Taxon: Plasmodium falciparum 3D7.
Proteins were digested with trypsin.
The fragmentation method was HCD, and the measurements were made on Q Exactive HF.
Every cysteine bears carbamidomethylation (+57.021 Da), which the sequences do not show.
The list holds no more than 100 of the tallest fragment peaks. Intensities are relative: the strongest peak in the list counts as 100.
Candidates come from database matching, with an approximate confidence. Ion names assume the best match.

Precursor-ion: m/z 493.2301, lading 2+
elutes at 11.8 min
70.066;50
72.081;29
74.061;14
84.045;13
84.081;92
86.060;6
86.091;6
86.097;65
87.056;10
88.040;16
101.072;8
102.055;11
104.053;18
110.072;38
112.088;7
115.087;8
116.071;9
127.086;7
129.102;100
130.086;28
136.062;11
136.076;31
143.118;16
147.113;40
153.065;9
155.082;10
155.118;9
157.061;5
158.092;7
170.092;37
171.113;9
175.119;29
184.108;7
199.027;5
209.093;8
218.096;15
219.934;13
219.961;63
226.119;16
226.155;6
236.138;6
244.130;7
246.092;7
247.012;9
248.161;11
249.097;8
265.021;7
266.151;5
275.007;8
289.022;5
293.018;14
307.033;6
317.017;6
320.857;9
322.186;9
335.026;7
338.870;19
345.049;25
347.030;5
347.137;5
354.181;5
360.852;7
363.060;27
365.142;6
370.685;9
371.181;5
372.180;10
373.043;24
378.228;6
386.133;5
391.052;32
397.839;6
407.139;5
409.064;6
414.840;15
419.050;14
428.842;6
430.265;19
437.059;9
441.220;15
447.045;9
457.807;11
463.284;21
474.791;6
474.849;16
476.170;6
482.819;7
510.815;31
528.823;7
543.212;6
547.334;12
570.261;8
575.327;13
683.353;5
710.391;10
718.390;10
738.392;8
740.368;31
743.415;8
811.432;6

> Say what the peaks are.
y1 +R 175.119; y3 +HE 441.220; y4 +E 570.261; y5 +L 683.353; y6 +G 740.368; y6^2 370.685; b2 +NM 246.092; y1-17 158.092; a1 87.056; a2 218.096; Imm-E-18 84.045; Imm-L/I 86.097; Imm-E 102.055; Imm-M 104.053; Imm-H 110.072; Imm-R-17 112.088

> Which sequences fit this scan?
NMGLEHER
Confidence in the match: 0.98